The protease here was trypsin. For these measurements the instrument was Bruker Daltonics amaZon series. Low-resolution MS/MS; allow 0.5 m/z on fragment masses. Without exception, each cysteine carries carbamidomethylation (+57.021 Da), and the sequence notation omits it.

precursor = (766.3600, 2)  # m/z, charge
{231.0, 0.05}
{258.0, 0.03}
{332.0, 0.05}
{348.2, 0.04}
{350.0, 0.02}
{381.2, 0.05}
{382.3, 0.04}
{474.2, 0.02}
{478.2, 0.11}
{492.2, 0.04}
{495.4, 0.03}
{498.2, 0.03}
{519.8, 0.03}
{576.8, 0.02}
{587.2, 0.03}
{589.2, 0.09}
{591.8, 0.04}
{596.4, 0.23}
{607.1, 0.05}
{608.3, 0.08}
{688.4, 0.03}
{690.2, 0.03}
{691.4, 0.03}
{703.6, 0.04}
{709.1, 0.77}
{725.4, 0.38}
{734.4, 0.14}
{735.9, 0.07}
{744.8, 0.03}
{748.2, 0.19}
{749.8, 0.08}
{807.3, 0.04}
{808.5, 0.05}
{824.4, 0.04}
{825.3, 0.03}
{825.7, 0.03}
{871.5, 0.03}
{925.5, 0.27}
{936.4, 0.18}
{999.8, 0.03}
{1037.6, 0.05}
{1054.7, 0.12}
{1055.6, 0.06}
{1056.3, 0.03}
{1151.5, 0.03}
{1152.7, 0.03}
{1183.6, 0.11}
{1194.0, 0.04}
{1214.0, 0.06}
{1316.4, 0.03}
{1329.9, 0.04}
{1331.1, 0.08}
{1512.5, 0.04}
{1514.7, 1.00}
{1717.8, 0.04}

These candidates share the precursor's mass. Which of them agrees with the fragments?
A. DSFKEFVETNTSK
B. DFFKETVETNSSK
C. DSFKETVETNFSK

Answer: C, DSFKETVETNFSK.

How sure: firm
Assigned peaks: 332.0: b3-H2O, 350.0: b3, 381.2: y3, 478.2: b4, 495.4: y4, 589.2: b5-H2O, 591.8: y10 2+, 596.4: y5, 607.1: b5, 690.2: b6-H2O, 691.4: b6-NH3, 709.1: y12 2+, 725.4: y6, 824.4: y7, 925.5: y8, 936.4: b8, 1054.7: y9, 1055.6: y9 iso1, 1151.5: b10